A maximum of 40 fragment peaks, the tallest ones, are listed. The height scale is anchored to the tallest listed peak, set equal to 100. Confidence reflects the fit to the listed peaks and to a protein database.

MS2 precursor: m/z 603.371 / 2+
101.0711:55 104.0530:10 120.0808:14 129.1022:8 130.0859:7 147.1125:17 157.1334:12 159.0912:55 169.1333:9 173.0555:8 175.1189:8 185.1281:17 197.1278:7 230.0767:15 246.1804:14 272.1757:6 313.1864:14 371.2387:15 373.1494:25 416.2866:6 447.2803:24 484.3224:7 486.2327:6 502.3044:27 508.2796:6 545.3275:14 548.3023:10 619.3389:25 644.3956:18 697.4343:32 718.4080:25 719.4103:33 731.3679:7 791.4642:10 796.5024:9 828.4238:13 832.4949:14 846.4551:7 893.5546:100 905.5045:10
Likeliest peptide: LAQPVGGVIPVR
Estimated confidence: very high, 99%
PTMs: none
Elemental formula: C55H96N16O14
Calculated mass: 1204.7292 Da
Explained intensity: 41%
Cleavages seen: 7 of 11
Measured neutral mass: 1204.727 Da
Fragment assignments: y9 893.5546; Imm-Q 101.0711; y7 697.4343; y9(2+) 447.2803; b2 185.1281; y3 371.2387; b3 313.1864; a2 157.1334; y8 796.5024; y1 175.1189; y4 484.3224
Likely also present: ADWLVASGASVK (2+, m/z 602.32): y1 147.1125; y2 246.1804; b3 373.1494; b4 486.2327; y6 548.3023; y7 619.3389; y8 718.4080

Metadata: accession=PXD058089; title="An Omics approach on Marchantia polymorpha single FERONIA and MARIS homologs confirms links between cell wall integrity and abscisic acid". Species: Marchantia polymorpha. Experimental condition: run type: fraction series; material: thallus with rhizoids; pooled conditions: Tak-1, Tak-2, Mpfer-1, Mpmri-1; extract: strong cation exchange fractionation; fraction: SCX fraction 5. Proteins were subjected to digestion with trypsin. Precursors were fragmented using HCD; instrument: Q Exactive Plus.